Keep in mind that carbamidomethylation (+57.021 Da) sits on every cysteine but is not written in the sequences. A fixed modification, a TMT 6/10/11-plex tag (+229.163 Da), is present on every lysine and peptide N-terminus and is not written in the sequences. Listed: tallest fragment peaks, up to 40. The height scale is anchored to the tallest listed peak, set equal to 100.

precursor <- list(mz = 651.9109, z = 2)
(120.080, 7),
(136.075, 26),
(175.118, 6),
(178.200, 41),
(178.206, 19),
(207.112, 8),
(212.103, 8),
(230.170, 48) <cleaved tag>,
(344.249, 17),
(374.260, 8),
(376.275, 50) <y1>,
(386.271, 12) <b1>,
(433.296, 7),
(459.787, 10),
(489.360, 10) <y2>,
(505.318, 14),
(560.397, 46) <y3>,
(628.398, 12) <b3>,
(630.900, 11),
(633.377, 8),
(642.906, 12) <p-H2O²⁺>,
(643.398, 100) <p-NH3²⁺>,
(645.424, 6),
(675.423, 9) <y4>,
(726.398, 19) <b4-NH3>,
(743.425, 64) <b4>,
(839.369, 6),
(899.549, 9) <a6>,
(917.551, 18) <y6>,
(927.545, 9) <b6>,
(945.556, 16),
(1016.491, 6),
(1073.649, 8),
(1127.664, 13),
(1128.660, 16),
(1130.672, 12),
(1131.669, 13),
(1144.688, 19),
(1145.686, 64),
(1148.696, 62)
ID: RLEDALK - very strong, 98%
Modifications: only the fixed ones
Formula: C52[13C]8H105N13[15N]2O16
Calculated mass: 1301.8073 Da
Precursor mass error: -0.0 ppm
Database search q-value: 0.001
Source protein: Transmembrane protein 214 (Tmem214, Q8BM55)
Residues the ladder does not order: L2-E3

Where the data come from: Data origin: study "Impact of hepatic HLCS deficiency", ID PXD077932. The sample is from Mus musculus. Sample details: run type: fraction series; material: liver; genotype: Hlcs floxed; time: 24 h fasted; tmt mix: eGFP-injected control and iCre-injected Hlcs liver knockout; fraction: 5. Protein digestion was performed with trypsin. The mass spectrometer used was Orbitrap Fusion Lumos, with HCD as the fragmentation method.